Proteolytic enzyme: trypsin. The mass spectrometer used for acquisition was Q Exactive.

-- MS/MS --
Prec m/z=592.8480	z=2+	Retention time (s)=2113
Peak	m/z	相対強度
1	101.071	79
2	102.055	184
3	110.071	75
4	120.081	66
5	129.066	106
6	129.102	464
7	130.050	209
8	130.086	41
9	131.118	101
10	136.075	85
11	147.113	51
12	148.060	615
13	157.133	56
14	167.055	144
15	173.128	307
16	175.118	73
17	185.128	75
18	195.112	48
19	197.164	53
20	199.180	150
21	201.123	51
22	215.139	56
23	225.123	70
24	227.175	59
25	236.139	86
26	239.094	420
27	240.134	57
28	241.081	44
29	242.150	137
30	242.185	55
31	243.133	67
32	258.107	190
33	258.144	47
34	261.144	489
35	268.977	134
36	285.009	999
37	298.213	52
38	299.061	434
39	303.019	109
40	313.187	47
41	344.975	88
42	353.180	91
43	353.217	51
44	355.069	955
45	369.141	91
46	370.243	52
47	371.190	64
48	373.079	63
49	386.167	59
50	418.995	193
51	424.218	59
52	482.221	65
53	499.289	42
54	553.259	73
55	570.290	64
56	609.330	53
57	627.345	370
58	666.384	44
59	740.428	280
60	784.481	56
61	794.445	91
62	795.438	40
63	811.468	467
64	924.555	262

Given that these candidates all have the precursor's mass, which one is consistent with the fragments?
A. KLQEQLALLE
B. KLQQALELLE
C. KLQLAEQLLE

It is A, KLQEQLALLE. Ion matches (b and y): 9 for A, 6 for B and 6 for C.

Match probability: 99%
Fragment annotation: 148.060 y1; 261.144 y2; 242.185 b2; 370.243 b3; 499.289 b4; 627.345 b5; 740.428 b6; 811.468 b7; 924.555 b8; 130.050 y1-H2O; 243.133 y2-H2O; 353.217 b3-NH3; 609.330 b5-H2O; 794.445 b7-NH3; 298.213 int LAL; 313.187 int QLA; 353.180 int LQE-H2O; 371.190 int LQE; 386.167 int QEQ; 101.071 imm Q; 102.055 imm E